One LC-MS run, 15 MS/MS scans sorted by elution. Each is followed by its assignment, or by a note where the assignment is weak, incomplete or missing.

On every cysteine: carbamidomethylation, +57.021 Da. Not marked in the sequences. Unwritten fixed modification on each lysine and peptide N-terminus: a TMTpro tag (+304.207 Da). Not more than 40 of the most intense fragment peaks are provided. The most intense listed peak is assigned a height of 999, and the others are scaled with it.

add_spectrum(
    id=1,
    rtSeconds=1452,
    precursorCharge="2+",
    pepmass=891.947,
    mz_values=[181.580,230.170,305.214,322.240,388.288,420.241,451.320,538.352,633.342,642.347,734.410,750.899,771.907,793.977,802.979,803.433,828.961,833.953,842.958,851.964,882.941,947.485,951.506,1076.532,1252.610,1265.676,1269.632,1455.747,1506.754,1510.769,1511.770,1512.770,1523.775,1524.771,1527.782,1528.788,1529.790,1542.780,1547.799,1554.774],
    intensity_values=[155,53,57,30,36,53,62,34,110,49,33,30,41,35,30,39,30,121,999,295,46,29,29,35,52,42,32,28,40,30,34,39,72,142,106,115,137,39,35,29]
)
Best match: DGTRS(ph)GSEASK [possible]; DGTRSGS(ph)EASK [possible]
Localization is not certain.
Source protein: Cyclin-dependent kinase 13 (Cdk13, Q69ZA1)
Ions assigned (top candidate):
| m/z | ion |
|---|---|
| 305.214 | intact tag |
| 420.241 | b1 |
| 451.320 | y1 |
| 538.352 | y2 |
| 633.342 | y10-H3PO4^2 |
| 734.410 | b4 |
| 803.433 | b5-H3PO4 |
| 842.958 | p-H3PO4^2 |
| 882.941 | p-H2O^2 |
| 947.485 | b7-H3PO4 |
| 951.506 | y7-H3PO4 |
| 1076.532 | b8-H3PO4 |
| 1265.676 | y10-H3PO4 |

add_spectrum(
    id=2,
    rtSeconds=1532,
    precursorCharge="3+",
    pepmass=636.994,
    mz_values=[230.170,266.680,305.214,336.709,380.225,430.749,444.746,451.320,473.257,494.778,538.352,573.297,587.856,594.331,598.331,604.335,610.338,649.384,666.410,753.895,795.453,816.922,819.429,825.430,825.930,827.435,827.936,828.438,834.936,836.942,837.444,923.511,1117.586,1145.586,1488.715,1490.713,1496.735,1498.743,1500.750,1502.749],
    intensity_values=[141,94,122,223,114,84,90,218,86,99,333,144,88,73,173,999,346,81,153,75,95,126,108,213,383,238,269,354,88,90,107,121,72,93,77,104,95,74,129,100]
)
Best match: ARAS(ph)SEGAEQSK [probable]
Mods: phosphorylation on S4 | Monoisotopic mass: 1907.9599 Da | Intensity explained: 44% | Bond coverage: 6 of 11 | Source protein: Bridging integrator 2 (Bin2, D3Z6Q9)
Ions assigned:
| m/z | ion |
|---|---|
| 266.680 | b2^2 |
| 305.214 | intact tag |
| 336.709 | b4-H3PO4^2 |
| 380.225 | b5-H3PO4^2 |
| 444.746 | b6-H3PO4^2 |
| 451.320 | y1 |
| 473.257 | b7-H3PO4^2 |
| 538.352 | y2 |
| 573.297 | b9-H3PO4^2 |
| 604.335 | p-H3PO4^3 |
| 649.384 | y3-NH3 |
| 666.410 | y3 |
| 795.453 | y4 |
| 923.511 | y6 |
| 1145.586 | b9-H3PO4 |

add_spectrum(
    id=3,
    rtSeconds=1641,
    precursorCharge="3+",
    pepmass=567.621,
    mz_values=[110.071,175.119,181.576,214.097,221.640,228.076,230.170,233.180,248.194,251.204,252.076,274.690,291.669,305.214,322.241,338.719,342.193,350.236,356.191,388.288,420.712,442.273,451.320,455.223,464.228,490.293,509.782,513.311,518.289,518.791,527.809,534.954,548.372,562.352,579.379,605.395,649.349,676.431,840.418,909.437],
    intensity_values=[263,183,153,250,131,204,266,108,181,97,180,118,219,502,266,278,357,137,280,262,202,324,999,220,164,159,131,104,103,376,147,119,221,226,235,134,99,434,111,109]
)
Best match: HAS(ph)EESPQK [confident]
Mods: phosphorylation on S3 | Monoisotopic mass: 1699.8428 Da | Intensity explained: 49% | Bond coverage: 5 of 8 | Source protein: Structure-specific endonuclease subunit SLX4 (Slx4, Q6P1D7)
Ions assigned:
| m/z | ion |
|---|---|
| 110.071 | H immonium |
| 221.640 | b1^2 |
| 291.669 | b3-H3PO4^2 |
| 305.214 | intact tag |
| 338.719 | y3^2 |
| 356.191 | b4-H3PO4^2 |
| 420.712 | b5-H3PO4^2 |
| 442.273 | b1 |
| 451.320 | y1 |
| 464.228 | b6-H3PO4^2 |
| 513.311 | b2 |
| 562.352 | y2-NH3 |
| 579.379 | y2 |
| 676.431 | y3 |
| 840.418 | b5-H3PO4 |

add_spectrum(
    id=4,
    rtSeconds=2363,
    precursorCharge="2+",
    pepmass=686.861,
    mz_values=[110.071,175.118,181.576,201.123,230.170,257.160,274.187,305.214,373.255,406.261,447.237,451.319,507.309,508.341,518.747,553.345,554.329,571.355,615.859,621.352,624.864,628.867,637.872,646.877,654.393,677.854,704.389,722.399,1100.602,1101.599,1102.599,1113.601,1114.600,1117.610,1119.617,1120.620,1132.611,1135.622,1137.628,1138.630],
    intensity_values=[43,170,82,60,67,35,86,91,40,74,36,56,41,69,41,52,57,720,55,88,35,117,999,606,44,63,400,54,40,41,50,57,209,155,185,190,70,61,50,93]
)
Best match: TTNT(ph)PTVVR [confident]
Mods: phosphorylation on T4 | Monoisotopic mass: 1371.7084 Da | Intensity explained: 55% | Bond coverage: 7 of 8 | Source protein: Host cell factor 1 (Hcfc1, Q61191)
Ions assigned:
| m/z | ion |
|---|---|
| 175.118 | y1 |
| 201.123 | int(TV) |
| 257.160 | y2-NH3 |
| 274.187 | y2 |
| 305.214 | intact tag |
| 373.255 | y3 |
| 406.261 | b1 |
| 507.309 | b2 |
| 553.345 | y5-H2O |
| 554.329 | y5-NH3 |
| 571.355 | y5 |
| 621.352 | b3 |
| 637.872 | p-H3PO4^2 |
| 654.393 | y6-H3PO4 |
| 677.854 | p-H2O^2 |
| 704.389 | b4-H3PO4 |

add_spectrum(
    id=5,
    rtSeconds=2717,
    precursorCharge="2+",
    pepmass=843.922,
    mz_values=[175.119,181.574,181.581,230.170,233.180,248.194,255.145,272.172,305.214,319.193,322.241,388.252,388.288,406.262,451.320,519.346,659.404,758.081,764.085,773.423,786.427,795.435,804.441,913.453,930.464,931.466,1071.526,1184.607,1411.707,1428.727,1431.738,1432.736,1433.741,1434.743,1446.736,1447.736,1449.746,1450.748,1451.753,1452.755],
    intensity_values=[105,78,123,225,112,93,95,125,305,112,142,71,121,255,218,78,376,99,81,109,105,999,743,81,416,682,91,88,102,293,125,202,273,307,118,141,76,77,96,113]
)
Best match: TLGT(ph)PTQSGSTPR [probable]
Mods: phosphorylation on T4 | Monoisotopic mass: 1685.8310 Da | Intensity explained: 22% | Bond coverage: 5 of 12 | Source protein: Nucleoporin NUP35 (Nup35, Q8R4R6)
Ions assigned:
| m/z | ion |
|---|---|
| 175.119 | y1 |
| 255.145 | y2-NH3 |
| 272.172 | y2 |
| 305.214 | intact tag |
| 406.262 | b1 |
| 519.346 | b2 |
| 659.404 | b4-H3PO4 |
| 930.464 | y9 |

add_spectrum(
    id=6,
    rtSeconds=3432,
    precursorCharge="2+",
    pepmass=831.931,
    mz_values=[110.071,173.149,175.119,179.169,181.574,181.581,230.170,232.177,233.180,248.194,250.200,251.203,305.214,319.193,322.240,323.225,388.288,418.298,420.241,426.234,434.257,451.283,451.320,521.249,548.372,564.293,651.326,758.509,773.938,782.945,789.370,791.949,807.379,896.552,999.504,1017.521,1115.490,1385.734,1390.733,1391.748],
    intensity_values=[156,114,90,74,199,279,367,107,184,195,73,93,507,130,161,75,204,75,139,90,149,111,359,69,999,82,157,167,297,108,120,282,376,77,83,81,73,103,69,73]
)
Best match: DSGSSS(ph)PLPK [likely]; DSGSS(ph)SPLPK [unlikely]
Localization is not certain.
Source protein: Glucocorticoid-induced transcript 1 protein (Glcci1, Q8K3I9)
Ions assigned (top candidate):
| m/z | ion |
|---|---|
| 305.214 | intact tag |
| 420.241 | b1 |
| 451.320 | y1 |
| 548.372 | y2 |
| 564.293 | b3 |
| 651.326 | b4 |
| 758.509 | y4 |
| 782.945 | p-H3PO4^2 |
| 807.379 | b6-H3PO4 |
| 1017.521 | b8-H3PO4 |
| 1115.490 | b8 |

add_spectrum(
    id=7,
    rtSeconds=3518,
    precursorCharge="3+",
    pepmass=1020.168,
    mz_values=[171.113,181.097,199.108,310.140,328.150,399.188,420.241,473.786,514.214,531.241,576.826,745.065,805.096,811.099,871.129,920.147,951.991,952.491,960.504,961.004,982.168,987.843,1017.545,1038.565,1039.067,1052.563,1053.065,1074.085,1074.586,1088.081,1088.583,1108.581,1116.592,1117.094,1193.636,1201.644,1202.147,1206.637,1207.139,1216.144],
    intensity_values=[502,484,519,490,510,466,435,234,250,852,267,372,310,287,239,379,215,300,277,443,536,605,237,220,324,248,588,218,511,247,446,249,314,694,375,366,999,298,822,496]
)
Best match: DSVALRHS(ph)NPRAEAELAAGPTPTEAN [possible]; DS(ph)VALRHSNPRAEAELAAGPTPTEAN [unlikely]
Localization is not certain.
Source protein: Raftlin (Rftn1, Q6A0D4)
Ions assigned (top candidate):
| m/z | ion |
|---|---|
| 420.241 | b1 |
| 473.786 | b6^2 |
| 514.214 | y5-NH3 |
| 531.241 | y5 |
| 576.826 | b8-H3PO4^2 |
| 960.504 | b15-H3PO4^2 |
| 961.004 | b15-H3PO4^2+i |
| 1052.563 | b17-H3PO4^2 |
| 1053.065 | b17-H3PO4^2+i |
| 1088.081 | b18-H3PO4^2 |
| 1088.583 | b18-H3PO4^2+i |
| 1116.592 | b19-H3PO4^2 |
| 1117.094 | b19-H3PO4^2+i |

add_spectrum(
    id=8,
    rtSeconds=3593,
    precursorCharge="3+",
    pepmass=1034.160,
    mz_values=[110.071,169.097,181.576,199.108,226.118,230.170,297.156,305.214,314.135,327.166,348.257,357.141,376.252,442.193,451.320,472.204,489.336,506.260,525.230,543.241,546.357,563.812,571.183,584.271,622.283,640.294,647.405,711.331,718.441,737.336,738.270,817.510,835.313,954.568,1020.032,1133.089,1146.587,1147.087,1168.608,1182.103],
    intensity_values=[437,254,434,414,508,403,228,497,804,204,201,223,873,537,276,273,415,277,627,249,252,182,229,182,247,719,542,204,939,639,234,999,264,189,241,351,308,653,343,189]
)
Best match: ALGTAVHGDTAGDRPGASQPQAPAGTDT(ph)P [confident]
Mods: phosphorylation on T28 | Monoisotopic mass: 3099.4583 Da | Intensity explained: 70% | Bond coverage: 10 of 28 | Source protein: FYVE, RhoGEF and PH domain-containing protein 3 (Fgd3, O88842)
Ions assigned:
| m/z | ion |
|---|---|
| 110.071 | H immonium |
| 169.097 | int(AP) |
| 199.108 | y2-H3PO4 |
| 226.118 | int(QP) |
| 297.156 | int(PQA) |
| 305.214 | intact tag |
| 314.135 | y3-H3PO4 |
| 327.166 | int(PAGT) |
| 348.257 | a1 |
| 376.252 | b1 |
| 442.193 | int(PAGTD) |
| 472.204 | y5-H3PO4 |
| 489.336 | b2 |
| 543.241 | y6-H3PO4 |
| 546.357 | b3 |
| 563.812 | b9^2 |
| 640.294 | y7-H3PO4 |
| 647.405 | b4 |
| 711.331 | y8-H3PO4 |
| 718.441 | b5 |
| 738.270 | y7 |
| 817.510 | b6 |
| 954.568 | b7 |
| 1146.587 | b21^2 |
| 1147.087 | b21^2+i |
| 1182.103 | b22^2 |

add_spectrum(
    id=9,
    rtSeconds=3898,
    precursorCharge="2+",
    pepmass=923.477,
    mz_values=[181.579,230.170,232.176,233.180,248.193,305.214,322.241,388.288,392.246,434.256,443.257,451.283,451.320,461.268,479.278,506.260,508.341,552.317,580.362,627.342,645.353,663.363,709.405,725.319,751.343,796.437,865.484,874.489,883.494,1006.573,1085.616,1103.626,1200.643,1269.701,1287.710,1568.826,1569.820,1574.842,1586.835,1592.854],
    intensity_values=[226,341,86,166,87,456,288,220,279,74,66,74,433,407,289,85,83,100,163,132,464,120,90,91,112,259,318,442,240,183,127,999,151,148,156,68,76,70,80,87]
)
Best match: SSPS(ph)PPLSEEK [likely]; SS(ph)PSPPLSEEK [unlikely]
Localization is not certain.
Source protein: Sorting nexin-11 (Snx11, Q91WL6)
Ions assigned (top candidate):
| m/z | ion |
|---|---|
| 305.214 | intact tag |
| 392.246 | b1 |
| 451.283 | a2 |
| 451.320 | y1 |
| 461.268 | b2-H2O |
| 479.278 | b2 |
| 552.317 | y7^2 |
| 580.362 | y2 |
| 645.353 | b4-H3PO4 |
| 709.405 | y3 |
| 725.319 | b4-H2O |
| 796.437 | y4 |
| 874.489 | p-H3PO4^2 |
| 1006.573 | y6 |
| 1085.616 | y7-H2O |
| 1103.626 | y7 |
| 1269.701 | y9-H3PO4 |

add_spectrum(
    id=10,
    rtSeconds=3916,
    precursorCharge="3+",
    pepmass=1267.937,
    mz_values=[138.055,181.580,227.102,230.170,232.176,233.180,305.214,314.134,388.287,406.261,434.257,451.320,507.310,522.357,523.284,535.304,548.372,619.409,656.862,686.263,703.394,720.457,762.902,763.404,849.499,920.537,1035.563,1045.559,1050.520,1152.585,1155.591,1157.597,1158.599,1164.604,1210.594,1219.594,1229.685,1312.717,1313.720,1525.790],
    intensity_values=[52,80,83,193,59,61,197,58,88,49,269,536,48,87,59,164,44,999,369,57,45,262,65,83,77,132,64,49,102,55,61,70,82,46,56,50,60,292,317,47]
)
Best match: ETPAGERALT(ph)PDSASSGANPESQEDAETPAK [confident]
Mods: phosphorylation on T10 | Monoisotopic mass: 3800.7875 Da | Intensity explained: 80% | Bond coverage: 13 of 30 | Source protein: Pleckstrin homology domain-containing family O member 2 (Plekho2, Q8K124)
Ions assigned:
| m/z | ion |
|---|---|
| 227.102 | int(PE) |
| 305.214 | intact tag |
| 314.134 | int(PES) |
| 406.261 | a1 |
| 434.257 | b1 |
| 451.320 | y1 |
| 507.310 | a2 |
| 522.357 | y2 |
| 523.284 | b7^2 |
| 535.304 | b2 |
| 619.409 | y3 |
| 656.862 | b10-H3PO4^2 |
| 686.263 | int(PESQED) |
| 703.394 | b4 |
| 720.457 | y4 |
| 762.902 | b12-H3PO4^2 |
| 763.404 | b12-H3PO4^2+i |
| 849.499 | y5 |
| 920.537 | y6 |
| 1035.563 | y7 |
| 1045.559 | b7 |
| 1164.604 | y8 |
| 1229.685 | b9 |
| 1312.717 | b10-H3PO4 |
| 1313.720 | b10-H3PO4+i |

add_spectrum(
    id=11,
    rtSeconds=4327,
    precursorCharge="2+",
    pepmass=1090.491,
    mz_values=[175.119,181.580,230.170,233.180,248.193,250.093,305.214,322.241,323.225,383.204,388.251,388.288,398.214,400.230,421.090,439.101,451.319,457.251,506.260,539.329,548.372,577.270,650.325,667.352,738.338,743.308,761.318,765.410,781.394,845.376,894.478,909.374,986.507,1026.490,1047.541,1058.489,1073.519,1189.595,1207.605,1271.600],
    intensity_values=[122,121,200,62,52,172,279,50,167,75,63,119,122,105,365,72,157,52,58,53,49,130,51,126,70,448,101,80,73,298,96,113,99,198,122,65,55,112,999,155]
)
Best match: M(ox)Y(ph)VDPSEINPSM(ox)PQR [possible]
Ions assigned:
| m/z | ion |
|---|---|
| 175.119 | y1 |
| 305.214 | intact tag |
| 383.204 | y3-NH3 |
| 400.230 | y3 |
| 667.352 | y6-CH4SO |
| 781.394 | y7-CH4SO |
| 845.376 | b4-CH4SO |
| 894.478 | y8-CH4SO |
| 909.374 | b4 |
| 1058.489 | p-CH4SO^2 |
| 1207.605 | y11-CH4SO |
| 1271.600 | y11 |

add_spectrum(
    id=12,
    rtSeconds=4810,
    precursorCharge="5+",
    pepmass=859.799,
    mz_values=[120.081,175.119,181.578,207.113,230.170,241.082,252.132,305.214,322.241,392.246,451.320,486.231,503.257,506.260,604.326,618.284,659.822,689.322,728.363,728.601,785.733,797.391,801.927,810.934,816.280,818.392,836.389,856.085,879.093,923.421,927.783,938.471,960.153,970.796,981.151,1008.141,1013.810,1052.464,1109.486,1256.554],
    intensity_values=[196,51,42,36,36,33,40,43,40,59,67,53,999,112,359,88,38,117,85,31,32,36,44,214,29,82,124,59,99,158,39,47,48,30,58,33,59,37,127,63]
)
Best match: SPDPEM(ox)VPRGS(ph)PVRHSPPELSQEEFGESFADPGSSR [likely]; SPDPEM(ox)VPRGSPVRHS(ph)PPELSQEEFGESFADPGSSR [unlikely]
Localization is not certain.
Source protein: Protein transport protein Sec16A (Sec16a, E9QAT4)
Ions assigned (top candidate):
| m/z | ion |
|---|---|
| 120.081 | F immonium |
| 175.119 | y1 |
| 252.132 | y5^2 |
| 305.214 | intact tag |
| 392.246 | b1 |
| 486.231 | y5-NH3 |
| 503.257 | y5 |
| 604.326 | b3 |
| 618.284 | y6 |
| 689.322 | y7 |
| 728.363 | b11-H3PO4^2 |
| 818.392 | b19^3 |
| 836.389 | y8 |
| 856.085 | b20^3 |
| 923.421 | y9 |
| 927.783 | b22^3 |
| 970.796 | b23^3 |
| 1013.810 | b24^3 |
| 1052.464 | y10 |
| 1109.486 | y11 |
| 1256.554 | y12 |

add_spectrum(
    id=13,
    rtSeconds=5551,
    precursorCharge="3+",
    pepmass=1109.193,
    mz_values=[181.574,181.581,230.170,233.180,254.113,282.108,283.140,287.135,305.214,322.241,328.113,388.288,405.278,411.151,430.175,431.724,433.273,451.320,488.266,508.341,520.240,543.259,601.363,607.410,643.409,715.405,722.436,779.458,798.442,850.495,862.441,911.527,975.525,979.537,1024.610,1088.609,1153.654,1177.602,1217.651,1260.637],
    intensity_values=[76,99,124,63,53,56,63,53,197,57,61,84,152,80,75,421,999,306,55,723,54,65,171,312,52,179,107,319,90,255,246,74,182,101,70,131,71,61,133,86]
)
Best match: QPANM(ox)ILETGQESETTS(ph)EEAGDVGK [likely]; QPANM(ox)ILETGQES(ph)ETTSEEAGDVGK [unlikely]; QPANM(ox)ILETGQESETT(ph)SEEAGDVGK [unlikely]; QPANM(ox)ILETGQESET(ph)TSEEAGDVGK [unlikely]
Localization is not certain.
Source protein: Transport and Golgi organization protein 1 homolog (Mia3, Q8BI84)
Ions assigned (top candidate):
| m/z | ion |
|---|---|
| 283.140 | int(PAN) |
| 287.135 | int(TGQ) |
| 305.214 | intact tag |
| 405.278 | a1 |
| 430.175 | int(PANM(ox)) |
| 433.273 | b1 |
| 451.320 | y1 |
| 508.341 | y2 |
| 543.259 | int(PANM(ox)I) |
| 601.363 | b3 |
| 607.410 | y3 |
| 715.405 | b4 |
| 722.436 | y4 |
| 779.458 | y5 |
| 798.442 | b5-CH4SO |
| 850.495 | y6 |
| 862.441 | b5 |
| 911.527 | b6-CH4SO |
| 975.525 | b6 |
| 979.537 | y7 |
| 1024.610 | b7-CH4SO |
| 1088.609 | b7 |
| 1153.654 | b8-CH4SO |
| 1177.602 | y9-H3PO4 |
| 1217.651 | b8 |

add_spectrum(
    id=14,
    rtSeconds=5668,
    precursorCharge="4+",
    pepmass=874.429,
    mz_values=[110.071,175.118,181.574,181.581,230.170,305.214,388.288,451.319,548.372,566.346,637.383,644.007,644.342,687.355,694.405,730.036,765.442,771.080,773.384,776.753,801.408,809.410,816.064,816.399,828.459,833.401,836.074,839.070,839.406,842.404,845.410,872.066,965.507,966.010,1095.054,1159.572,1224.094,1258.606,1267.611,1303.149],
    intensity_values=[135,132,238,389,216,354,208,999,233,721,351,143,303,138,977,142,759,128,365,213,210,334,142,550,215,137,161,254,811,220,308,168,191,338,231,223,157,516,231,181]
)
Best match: DRHS(ph)ALRLESLYSDEEEESVAGADK [possible]; DRHSALRLES(ph)LYSDEEEESVAGADK [unlikely]; DRHSALRLESLYS(ph)DEEEESVAGADK [unlikely]
Localization is not certain.
Source protein: Solute carrier family 12 member 4 (Slc12a4, Q9JIS8)
Ions assigned (top candidate):
| m/z | ion |
|---|---|
| 110.071 | H immonium |
| 305.214 | intact tag |
| 451.319 | y1 |
| 566.346 | y2 |
| 637.383 | y3 |
| 694.405 | y4 |
| 765.442 | y5 |
| 965.507 | b14-H3PO4^2 |
| 966.010 | b14-H3PO4^2+i |

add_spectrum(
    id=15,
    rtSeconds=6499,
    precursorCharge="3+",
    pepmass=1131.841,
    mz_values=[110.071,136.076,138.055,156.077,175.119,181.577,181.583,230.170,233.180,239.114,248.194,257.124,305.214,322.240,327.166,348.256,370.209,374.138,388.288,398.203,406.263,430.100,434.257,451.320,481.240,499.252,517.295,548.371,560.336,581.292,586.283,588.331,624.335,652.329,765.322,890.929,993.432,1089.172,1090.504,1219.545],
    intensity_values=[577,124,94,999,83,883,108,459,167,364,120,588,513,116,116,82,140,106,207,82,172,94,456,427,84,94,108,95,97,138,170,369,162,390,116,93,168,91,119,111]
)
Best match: EM(ox)APM(ox)EEEGGTDGKADY(ph)IYSELTH [possible]; EM(ox)APM(ox)EEEGGTDGKADYIY(ph)SELTH [possible]; EM(ox)APM(ox)EEEGGT(ph)DGKADYIYSELTH [unlikely]
Localization is not certain.
Source protein: Allergin-1 (Milr1, Q3TB92)
Ions assigned (top candidate):
| m/z | ion |
|---|---|
| 110.071 | H immonium |
| 136.076 | Y immonium |
| 156.077 | y1 |
| 239.114 | y2-H2O |
| 257.124 | y2 |
| 305.214 | intact tag |
| 370.209 | y3 |
| 374.138 | int(PM(ox)E) |
| 406.263 | a1 |
| 430.100 | int(ADY(ph)) |
| 434.257 | b1 |
| 481.240 | y4-H2O |
| 499.252 | y4 |
| 517.295 | b2-CH4SO |
| 581.292 | b2 |
| 586.283 | y5 |
| 588.331 | b3-CH4SO |
| 624.335 | a3 |
| 652.329 | b3 |
| 890.929 | y12^2 |
| 1090.504 | b7-CH4SO |
| 1219.545 | b8-CH4SO |

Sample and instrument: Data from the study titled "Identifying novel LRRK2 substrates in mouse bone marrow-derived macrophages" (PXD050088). Species: Mus musculus. Experimental condition: material: bone marrow-derived macrophages. Digested with trypsin. Instrument = Orbitrap Eclipse; fragmentation = HCD.